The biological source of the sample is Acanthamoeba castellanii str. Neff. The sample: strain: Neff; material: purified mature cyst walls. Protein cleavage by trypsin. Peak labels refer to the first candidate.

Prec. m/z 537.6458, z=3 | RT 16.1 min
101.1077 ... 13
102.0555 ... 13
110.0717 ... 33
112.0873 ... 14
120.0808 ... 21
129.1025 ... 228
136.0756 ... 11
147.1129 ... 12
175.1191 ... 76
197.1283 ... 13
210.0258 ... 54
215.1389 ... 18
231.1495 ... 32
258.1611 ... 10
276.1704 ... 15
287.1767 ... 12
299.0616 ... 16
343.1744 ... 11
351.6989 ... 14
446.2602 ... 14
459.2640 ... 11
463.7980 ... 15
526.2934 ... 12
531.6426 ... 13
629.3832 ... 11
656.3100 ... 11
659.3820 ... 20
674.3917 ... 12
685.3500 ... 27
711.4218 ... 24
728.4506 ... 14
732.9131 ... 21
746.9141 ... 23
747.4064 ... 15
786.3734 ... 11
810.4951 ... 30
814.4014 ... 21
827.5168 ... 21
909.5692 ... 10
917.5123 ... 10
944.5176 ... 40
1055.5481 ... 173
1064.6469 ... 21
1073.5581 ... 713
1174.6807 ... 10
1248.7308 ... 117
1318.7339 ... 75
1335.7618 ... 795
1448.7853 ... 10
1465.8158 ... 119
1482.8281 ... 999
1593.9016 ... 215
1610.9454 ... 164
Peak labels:
* 175.1191 = y1 +R
* 629.3832 = y5
* 728.4506 = y6 +V
* 827.5168 = y7 +V
* 463.7980 = y8^2+ +V
* 1248.7308 = y11 +GQH
* 1335.7618 = y12 +S
* 1482.8281 = y13 +F
* 276.1704 = b2 +KF
* 343.1744 = b6^2+
* 711.4218 = y6-NH3
* 810.4951 = y7-NH3
* 909.5692 = y8-NH3
* 1174.6807 = y10-NH3
* 1318.7339 = y12-NH3
* 659.3820 = y12-H2O^2+
* 732.9131 = y13-H2O^2+
* 258.1611 = b2-H2O
* 101.1077 = a1
* 531.6426 = precursor-H2O^3+
* 110.0717 = immonium H
* 112.0873 = immonium R-NH3
* 120.0808 = immonium F
Match: KFSGQHVVVIANRR - 99%
Mods: none
Bonds covered: 8 of 13
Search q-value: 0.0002
From protein: 40S ribosomal protein S7 (ACA1_036040, L8HEU0)
Position in protein: 87-100
Precursor neutral mass: 1609.916 Da